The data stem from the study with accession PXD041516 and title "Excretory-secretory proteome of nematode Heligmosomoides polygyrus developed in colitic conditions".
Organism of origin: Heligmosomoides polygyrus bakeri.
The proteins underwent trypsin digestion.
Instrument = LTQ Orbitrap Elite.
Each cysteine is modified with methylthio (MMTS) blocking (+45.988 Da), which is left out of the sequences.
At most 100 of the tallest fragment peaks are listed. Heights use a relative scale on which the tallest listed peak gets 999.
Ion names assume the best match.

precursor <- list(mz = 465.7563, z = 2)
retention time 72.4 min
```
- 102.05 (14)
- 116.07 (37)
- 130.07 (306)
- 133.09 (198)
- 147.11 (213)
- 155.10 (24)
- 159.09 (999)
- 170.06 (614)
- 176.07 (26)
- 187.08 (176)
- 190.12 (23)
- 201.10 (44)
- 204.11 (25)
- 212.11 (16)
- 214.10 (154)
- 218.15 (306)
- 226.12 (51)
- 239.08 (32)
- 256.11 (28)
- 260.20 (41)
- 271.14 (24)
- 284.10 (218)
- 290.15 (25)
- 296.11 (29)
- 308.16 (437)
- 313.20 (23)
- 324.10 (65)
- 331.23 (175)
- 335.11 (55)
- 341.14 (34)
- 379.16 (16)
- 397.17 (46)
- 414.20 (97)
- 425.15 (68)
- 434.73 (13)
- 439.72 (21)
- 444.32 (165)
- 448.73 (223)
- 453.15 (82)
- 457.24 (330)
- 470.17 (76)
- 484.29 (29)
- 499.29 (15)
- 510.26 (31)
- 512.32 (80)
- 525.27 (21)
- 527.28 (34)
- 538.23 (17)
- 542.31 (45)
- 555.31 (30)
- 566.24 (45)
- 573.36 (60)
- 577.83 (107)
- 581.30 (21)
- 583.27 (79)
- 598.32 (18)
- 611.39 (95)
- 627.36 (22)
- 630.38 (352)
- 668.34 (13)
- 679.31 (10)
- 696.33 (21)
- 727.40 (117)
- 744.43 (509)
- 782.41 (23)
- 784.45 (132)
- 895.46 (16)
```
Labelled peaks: 147.11 y1 +K, 218.15 y2 +A, 331.23 y3 +L, 444.32 y4 +L, 573.36 y5 +E, 630.38 y6 +G, 744.43 y7 +N, 727.40 y7-NH3, 284.10 b2-NH3, 470.17 b4-NH3, 696.33 b6-NH3, 457.24 prec-NH3++, 414.20 NGEL internal, 102.05 imm. E, 159.09 imm. W
Sequences that fit:
* WNGELLAK (prob. 0.99)
Mods: none
Elemental formula: C43H67N11O12
Error: +1.1 ppm
Matched intensity: 49%
Bond coverage: 7 of 7
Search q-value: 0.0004
Protein's organism: Heligmosomoides polygyrus
Measured neutral mass: 929.498 Da
Residues the ladder does not order: none